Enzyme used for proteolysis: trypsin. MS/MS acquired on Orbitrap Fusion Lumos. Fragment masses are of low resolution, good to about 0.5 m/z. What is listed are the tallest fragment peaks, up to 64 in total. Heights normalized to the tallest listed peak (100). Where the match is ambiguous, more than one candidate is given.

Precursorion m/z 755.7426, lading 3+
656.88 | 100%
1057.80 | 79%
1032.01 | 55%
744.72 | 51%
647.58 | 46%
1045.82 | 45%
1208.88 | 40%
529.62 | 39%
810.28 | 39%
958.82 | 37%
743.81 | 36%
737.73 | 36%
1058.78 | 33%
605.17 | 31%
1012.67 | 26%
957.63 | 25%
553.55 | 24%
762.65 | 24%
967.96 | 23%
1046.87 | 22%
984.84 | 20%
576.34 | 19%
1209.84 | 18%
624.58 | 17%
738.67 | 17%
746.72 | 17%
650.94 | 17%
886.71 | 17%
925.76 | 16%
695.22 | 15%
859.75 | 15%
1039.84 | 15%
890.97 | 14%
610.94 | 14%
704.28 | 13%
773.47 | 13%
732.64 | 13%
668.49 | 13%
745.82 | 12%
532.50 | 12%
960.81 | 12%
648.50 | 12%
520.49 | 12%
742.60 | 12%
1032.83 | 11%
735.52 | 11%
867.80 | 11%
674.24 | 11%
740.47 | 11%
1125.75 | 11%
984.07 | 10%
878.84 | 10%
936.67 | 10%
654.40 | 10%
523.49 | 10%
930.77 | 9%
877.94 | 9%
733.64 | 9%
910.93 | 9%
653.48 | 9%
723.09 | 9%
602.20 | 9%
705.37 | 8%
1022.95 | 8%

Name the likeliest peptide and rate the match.
HVLVVVDPADYPTVLDSLQGK
Posterior probability: 99%

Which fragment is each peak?
532.50: y(5); 960.81: y(9); 1057.80: y(10); 529.62: y(10)²⁺; 610.94: y(11)²⁺; 668.49: y(12)²⁺; 958.82: y(18)²⁺; 762.65: b(7); 930.77: b(9); 1045.82: b(10); 523.49: b(10)²⁺; 1208.88: b(11); 605.17: b(11)²⁺; 653.48: b(12)²⁺; 867.80: b(16)²⁺; 967.96: b(18)²⁺; 1032.01: b(19)²⁺; 742.60: y(7)-H2O; 647.58: y(6) or b(6); 695.22: b(13)-H2O²⁺ or y(13)-H2O²⁺; 704.28: y(13)²⁺ or b(13)²⁺; 744.72: b(14)-H2O²⁺ or b(7)-H2O; 810.28: y(15)²⁺ or b(15)²⁺; 1046.87: b(10)+i; 1058.78: y(10)+i; 1209.84: b(11)+i

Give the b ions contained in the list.
b7, b9, b10, b11, b12, b16, b18 and b19.

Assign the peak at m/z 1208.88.
m/z 1208.88, ion b(11), the first 11 residues (HVLVVVDPADY), charge 1+.